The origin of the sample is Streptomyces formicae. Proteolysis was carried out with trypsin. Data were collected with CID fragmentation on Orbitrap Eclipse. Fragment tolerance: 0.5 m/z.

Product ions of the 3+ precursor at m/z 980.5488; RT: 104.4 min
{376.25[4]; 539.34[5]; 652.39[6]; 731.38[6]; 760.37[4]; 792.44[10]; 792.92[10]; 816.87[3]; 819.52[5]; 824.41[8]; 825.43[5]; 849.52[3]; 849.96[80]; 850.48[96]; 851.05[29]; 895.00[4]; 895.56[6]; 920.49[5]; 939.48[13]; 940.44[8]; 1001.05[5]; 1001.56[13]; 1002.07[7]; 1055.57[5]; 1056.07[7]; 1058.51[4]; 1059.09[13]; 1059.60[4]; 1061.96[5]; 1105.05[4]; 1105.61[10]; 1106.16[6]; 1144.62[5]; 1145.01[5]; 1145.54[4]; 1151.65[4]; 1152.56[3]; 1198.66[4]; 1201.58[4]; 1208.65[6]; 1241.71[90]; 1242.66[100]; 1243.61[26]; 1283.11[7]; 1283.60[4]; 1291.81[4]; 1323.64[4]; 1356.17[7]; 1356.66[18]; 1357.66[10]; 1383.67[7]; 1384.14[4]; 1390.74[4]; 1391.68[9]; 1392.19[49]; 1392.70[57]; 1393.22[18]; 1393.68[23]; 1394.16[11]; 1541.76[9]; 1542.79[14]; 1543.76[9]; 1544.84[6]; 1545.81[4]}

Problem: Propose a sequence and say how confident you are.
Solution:
- [TMTpro]-AYLGDDVLK[TMTpro]DPGSAVVWWLAR	99%

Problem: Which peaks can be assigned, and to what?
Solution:
376.25  b1
539.34  b2
652.39  b3
731.38  y5
792.44  b9++
824.41  b5
825.43  b5 M+1
850.48  b10++
895.00  y13++
939.48  b6
940.44  b6 M+1
1001.56  y15++
1055.57  b15++
1059.09  y16++
1105.61  b16++
1151.65  b8
1241.71  y11
1356.66  y12
1357.66  y12 M+1

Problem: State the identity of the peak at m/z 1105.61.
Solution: m/z 1105.61 is identified as b16++, representing the first 16 residues (AYLGDDVLKDPGSAVV), charge 2+.

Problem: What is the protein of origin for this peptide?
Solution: Uncharacterized protein (KY5_1258, A0A291Q452), residues 207 to 227.

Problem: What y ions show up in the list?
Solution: y5, y11, y12, y13, y15 and y16.

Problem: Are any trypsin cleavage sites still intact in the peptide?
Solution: Cleavage did not occur after K9; the total is 1.